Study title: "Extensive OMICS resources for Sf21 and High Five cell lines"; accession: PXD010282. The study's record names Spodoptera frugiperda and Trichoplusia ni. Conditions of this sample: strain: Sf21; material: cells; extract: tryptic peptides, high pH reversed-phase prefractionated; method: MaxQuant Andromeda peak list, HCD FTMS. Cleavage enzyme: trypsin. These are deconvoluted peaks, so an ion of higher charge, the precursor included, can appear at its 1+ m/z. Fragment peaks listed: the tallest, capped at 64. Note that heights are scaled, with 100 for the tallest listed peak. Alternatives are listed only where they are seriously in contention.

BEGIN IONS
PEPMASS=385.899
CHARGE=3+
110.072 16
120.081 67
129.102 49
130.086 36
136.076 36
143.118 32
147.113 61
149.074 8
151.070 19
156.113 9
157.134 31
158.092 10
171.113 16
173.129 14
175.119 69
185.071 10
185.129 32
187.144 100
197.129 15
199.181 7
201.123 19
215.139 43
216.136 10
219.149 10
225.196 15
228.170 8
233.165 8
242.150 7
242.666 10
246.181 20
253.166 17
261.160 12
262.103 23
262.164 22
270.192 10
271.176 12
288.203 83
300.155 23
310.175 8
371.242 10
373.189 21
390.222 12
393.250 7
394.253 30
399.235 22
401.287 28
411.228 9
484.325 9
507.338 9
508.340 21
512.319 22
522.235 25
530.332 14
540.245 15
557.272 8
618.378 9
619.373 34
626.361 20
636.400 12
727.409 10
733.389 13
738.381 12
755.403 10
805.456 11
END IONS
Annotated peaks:
y1 +R 175.119
y2 +I 288.203
y3 +I 401.287
y4 +E 530.332
b2 +LR 270.192
b3 +E 399.235
b4 +L 512.319
b5 +N 626.361
b6 +E 755.403
y1-NH3 158.092
y2-NH3 271.176
b2-NH3 253.166
b6-NH3 738.381
a3 371.242
a4 484.325
a6 727.409
Leading candidate: LRELNEIIR (confidence 0.99)
Mods: none; Calculated mass: 1154.6772 Da; Intensity explained: 26%; Bonds covered: 7 of 8; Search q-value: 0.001; Source protein: Structural maintenance of chromosomes protein (LOC118275639, A0A9R0DDT6)